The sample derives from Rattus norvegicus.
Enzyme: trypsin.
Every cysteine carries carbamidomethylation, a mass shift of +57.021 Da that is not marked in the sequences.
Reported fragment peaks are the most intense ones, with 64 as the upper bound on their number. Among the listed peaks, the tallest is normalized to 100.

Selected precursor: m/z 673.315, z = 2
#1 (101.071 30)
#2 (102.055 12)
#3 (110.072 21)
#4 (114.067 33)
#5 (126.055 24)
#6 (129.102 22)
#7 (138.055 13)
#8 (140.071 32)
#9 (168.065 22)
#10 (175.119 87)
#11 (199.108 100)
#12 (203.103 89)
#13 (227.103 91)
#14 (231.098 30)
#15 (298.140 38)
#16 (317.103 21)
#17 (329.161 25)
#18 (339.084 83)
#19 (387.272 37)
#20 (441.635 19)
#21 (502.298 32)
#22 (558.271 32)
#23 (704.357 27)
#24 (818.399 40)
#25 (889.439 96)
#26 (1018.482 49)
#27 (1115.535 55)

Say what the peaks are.
199.108 → internal-EP-CO
889.439 → y8
227.103 → internal-EP
203.103 → a2
175.119 → y1
1115.535 → y10
1018.482 → y9
818.399 → y7
298.140 → internal-PEA
387.272 → y3
558.271 → y10(2+)
502.298 → y4
231.098 → b2
704.357 → y6
102.055 → imm E

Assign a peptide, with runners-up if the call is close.
TEPEANSDDVIR (near certain, 99%)

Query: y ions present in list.
y1, y3, y4, y6, y7, y8, y9 and y10.

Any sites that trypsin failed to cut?
There are none.

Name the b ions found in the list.
b2.